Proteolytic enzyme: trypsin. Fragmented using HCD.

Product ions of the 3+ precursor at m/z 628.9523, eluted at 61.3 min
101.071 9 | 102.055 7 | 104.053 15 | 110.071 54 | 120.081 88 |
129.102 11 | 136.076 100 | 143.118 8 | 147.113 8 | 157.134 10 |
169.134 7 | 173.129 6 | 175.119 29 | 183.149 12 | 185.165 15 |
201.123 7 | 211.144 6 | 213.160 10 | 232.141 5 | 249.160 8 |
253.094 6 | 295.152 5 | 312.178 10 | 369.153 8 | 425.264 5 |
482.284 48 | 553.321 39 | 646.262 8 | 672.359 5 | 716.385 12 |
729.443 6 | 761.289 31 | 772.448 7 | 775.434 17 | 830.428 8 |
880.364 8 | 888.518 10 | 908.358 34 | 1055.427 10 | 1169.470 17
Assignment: [Gln->pyro-Glu]-QSYFHDFFNYAGIHR [0.99]
Share of listed intensity explained: 74%
Backbone bonds with an ion: 10 of 14
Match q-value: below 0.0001
Observed mass: 1883.835 Da
Marked peaks: Q immonium at 101.071, H immonium at 110.071, F immonium at 120.081, Y immonium at 136.076, y1 at 175.119, int(HD) at 253.094, y2-17 at 295.152, y2 at 312.178, y3 at 425.264, y4 at 482.284, y5 at 553.321, b5 at 646.262, y6 at 716.385, b6 at 761.289, y7 at 830.428, a7 at 880.364, b7 at 908.358, b8 at 1055.427, b9 at 1169.470